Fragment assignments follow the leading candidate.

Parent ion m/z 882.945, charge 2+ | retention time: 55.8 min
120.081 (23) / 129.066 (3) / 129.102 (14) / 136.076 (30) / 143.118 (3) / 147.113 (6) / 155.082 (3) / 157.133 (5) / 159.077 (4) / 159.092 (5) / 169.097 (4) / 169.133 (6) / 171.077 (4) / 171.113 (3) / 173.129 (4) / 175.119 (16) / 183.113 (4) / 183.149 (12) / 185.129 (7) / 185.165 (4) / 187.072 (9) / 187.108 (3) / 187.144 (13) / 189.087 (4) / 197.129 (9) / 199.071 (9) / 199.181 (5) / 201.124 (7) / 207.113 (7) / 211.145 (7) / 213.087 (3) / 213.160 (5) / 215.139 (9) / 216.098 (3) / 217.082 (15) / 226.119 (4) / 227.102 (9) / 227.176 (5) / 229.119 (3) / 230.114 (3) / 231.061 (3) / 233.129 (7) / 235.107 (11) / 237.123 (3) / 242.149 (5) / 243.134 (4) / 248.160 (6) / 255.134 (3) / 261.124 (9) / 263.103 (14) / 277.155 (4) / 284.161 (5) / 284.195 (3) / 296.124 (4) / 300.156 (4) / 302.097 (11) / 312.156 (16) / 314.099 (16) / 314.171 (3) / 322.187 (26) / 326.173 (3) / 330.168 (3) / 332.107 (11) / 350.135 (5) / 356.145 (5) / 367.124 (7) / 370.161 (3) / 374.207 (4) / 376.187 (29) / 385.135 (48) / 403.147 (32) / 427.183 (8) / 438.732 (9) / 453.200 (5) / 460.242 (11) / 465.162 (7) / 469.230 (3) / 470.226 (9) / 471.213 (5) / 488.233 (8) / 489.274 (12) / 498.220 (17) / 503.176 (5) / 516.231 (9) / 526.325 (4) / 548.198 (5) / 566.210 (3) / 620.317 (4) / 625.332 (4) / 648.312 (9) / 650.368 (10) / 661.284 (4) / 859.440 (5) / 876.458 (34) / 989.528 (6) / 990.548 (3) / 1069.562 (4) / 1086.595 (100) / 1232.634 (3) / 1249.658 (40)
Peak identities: 175.119 (y1 +R); 322.187 (y2 +F); 650.368 (y5 +TLN); 876.458 (y7 +PE); 438.732 (y7++); 1086.595 (y9 +PL); 1249.658 (y10 +Y); 625.332 (y10++); 187.072 (b2 +AD); 302.097 (b3 +D); 403.147 (b4 +T); 516.231 (b5 +I); 1069.562 (y9-NH3); 1232.634 (y10-NH3); 385.135 (b4-H2O); 498.220 (b5-H2O); 661.284 (b6-H2O); 159.077 (a2); 488.233 (a5); 183.149 (int PL-CO); 187.144 (int TI-CO); 189.087 (int DT-CO); 197.129 (int TI-H2O); 199.071 (int DT-H2O); 211.145 (int PL); 215.139 (int TI); 217.082 (int DT); 227.102 (int PE); 231.061 (int DD); 233.129 (int YP-CO); 261.124 (int YP); 277.155 (int IY); 312.156 (int DTI-H2O); 314.099 (int DDT-H2O); 330.168 (int DTI); 332.107 (int DDT); 374.207 (int IYP); 120.081 (Imm-F); 136.076 (Imm-Y)
Putative IDs:
1) ADDTIYPLPETLNFR 99%
Mods: none
Bond coverage: 9 of 14
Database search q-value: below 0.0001
Source protein: Quinone oxidoreductase (Cryz, P47199)
Precursor neutral mass: 1763.875 Da
Order taken from the database: A1-D2, P7-L8, P9-E10, T11-N13

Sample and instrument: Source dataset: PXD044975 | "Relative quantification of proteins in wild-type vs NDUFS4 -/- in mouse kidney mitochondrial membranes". Organism of origin: Mus musculus. Conditions of this sample: material: kidney mitochondrial membranes; genotype: Ndufs4 knockout (-/-); health: Leigh syndrome model; time: age 4-5 weeks. Digested with trypsin. MS/MS on Q Exactive HF, fragmentation by HCD.